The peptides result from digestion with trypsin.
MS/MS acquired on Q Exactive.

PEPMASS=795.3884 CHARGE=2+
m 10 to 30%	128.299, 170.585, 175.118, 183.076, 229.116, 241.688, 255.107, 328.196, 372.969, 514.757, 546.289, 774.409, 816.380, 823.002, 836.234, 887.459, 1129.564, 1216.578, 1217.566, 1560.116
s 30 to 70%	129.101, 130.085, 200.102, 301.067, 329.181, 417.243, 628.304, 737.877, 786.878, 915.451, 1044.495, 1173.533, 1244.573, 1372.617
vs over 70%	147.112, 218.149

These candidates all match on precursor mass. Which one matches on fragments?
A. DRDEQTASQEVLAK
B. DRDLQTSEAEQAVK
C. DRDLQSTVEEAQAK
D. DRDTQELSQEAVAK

DRDLQSTVEEAQAK (C). Matched b and y fragment ions: 4 for A, 5 for B, 12 for C and 4 for D.

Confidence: confident
What each peak is: 129.101 y1-18; 130.085 y1-17; 147.112 y1; 200.102 internal AQ; 218.149 y2; 229.116 internal DL; 255.107 b2-17; 328.196 y3-18; 329.181 y3-17; 417.243 y4; 546.289 y5; 628.304 b5; 737.877 y13^2; 786.878 prec-17^2; 816.380 b7; 887.459 a8; 915.451 b8; 1044.495 b9; 1173.533 b10; 1216.578 a11; 1244.573 b11; 1372.617 b12